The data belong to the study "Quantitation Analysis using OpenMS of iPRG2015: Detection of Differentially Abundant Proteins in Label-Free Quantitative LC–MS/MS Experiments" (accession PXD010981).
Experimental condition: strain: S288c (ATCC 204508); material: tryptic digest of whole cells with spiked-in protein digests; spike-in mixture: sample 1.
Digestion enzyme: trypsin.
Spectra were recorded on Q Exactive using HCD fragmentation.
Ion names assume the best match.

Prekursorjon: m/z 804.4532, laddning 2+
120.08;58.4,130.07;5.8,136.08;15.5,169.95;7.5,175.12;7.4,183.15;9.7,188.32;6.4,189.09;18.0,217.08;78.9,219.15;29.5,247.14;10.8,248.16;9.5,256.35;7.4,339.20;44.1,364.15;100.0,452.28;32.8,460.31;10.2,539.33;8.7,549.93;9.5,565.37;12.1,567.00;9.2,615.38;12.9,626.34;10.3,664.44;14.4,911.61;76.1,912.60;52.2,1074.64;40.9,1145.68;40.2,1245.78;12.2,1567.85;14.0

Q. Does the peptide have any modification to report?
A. No modification to report.

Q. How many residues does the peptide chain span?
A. The peptide is 14 residues long.

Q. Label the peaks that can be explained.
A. 248.16 [y(2)]; 460.31 [y(4)]; 911.61 [y(8)]; 1074.64 [y(9)]; 1145.68 [y(10)]; 217.08 [b(2)]; 364.15 [b(3)]; 189.09 [a(2)]; 339.20 [internal PIQ]; 452.28 [internal PIQL]; 664.44 [internal PIQLLV]; 120.08 [imm F]; 136.08 [imm Y]

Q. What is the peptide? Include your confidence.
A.
  SEFVAYPIQLLVTK, probability 0.99